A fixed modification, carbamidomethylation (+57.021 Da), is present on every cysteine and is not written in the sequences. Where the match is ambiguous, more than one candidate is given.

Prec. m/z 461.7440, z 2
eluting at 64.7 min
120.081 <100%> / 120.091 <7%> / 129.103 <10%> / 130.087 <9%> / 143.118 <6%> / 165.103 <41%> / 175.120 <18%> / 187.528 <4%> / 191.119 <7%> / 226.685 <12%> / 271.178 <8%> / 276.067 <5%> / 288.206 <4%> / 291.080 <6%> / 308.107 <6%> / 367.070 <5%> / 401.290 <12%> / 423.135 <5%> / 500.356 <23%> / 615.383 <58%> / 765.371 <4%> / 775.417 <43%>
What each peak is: 175.12 is y1 | 288.21 is y2 | 401.29 is y3 | 500.36 is y4 | 615.38 is y5 | 775.42 is y6 | 308.11 is b2 | 423.14 is b3 | 271.18 is y2-NH3 | 276.07 is internal-CD | 120.08 is imm(F)
Shortlist:
  FCDVLLR (confident, 99%)
Chemical formula: C41H67N11O11S | Theoretical neutral mass: 921.4742 Da | Mass error: -0.8 ppm | Matched intensity: 72% | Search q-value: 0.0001 | Source protein: POZ-, AT hook-, and zinc finger-containing protein 1 (PATZ1, Q9HBE1) | Residues: 40-46 | Residues the ladder does not order: none

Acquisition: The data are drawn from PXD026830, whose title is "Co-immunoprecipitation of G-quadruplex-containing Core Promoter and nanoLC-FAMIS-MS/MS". Organism of origin: Homo sapiens. Biotinylated G4-containing core promoter DNA on streptavidin beads incubated with HEK293T nuclear extract ± TMPyP4; on-bead two-step trypsin digestion in urea, C18 StageTip desalting; EASY-nLC Hypersil GOLD C18, 3 h gradient, Orbitrap Exploris 480 with FAIMS Pro. Sample details: strain: HEK293T; material: nuclear extract; extract: pull-down with biotinylated G4-containing core promoter DNA; treatment: vehicle (DMSO). Protease used: trypsin. The spectra come from Orbitrap Exploris 480, and fragmentation was by HCD.